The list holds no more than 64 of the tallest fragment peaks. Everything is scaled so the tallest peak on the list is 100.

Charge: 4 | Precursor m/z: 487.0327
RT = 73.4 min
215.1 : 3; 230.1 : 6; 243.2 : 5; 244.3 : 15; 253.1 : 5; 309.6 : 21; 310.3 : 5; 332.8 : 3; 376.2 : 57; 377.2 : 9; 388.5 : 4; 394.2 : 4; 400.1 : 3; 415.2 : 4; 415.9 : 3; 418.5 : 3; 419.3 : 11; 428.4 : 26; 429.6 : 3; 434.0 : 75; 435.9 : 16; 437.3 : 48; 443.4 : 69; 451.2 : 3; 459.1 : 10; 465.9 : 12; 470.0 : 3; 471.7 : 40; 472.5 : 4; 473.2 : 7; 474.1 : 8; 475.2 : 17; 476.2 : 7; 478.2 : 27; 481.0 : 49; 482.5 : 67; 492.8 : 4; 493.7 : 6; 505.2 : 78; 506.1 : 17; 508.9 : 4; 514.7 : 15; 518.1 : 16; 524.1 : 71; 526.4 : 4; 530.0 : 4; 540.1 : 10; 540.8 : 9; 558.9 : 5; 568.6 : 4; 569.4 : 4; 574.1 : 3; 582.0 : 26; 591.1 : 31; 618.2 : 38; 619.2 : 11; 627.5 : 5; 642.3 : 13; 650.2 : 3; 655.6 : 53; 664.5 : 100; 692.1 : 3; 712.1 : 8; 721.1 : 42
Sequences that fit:
1) (tmt)-LWYHLHTFLEK(tmt) | high, 99%
Mods: a TMT 6/10/11-plex tag on the N-terminus and a TMT 6/10/11-plex tag on K11; Chemical formula: C90[13C]8H143N19[15N]2O20; Precursor mass error: -0.5 ppm; Intensity explained: 64%; Backbone bonds with an ion: 8 of 10; Source protein: Neuron navigator 1 (Nav1, Q8CH77); Taxon: Mus musculus; Measured neutral mass: 1944.102 Da; Stretches of unproven order: L1-Y3
Marked peaks: 309.6: y3++; 376.2: y1+; 377.2: y1+ 13C; 434.0: y5++; 443.4: b8+++; 471.7: b5++; 481.0: b9+++; 482.5: p-H2O++++; 505.2: y2+; 506.1: y2+ 13C; 524.1: b10+++; 540.1: b6++; 558.9: y7++; 591.1: b7++; 618.2: y3+; 619.2: y3+ 13C; 627.5: y8++; 664.5: b8++; 692.1: b3+; 721.1: b9++

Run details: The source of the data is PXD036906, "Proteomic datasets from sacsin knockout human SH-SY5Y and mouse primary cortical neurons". Sample origin: Mus musculus. Proteolysis was carried out with trypsin. Fragmentation by CID. Fragment tolerance: 0.5 m/z.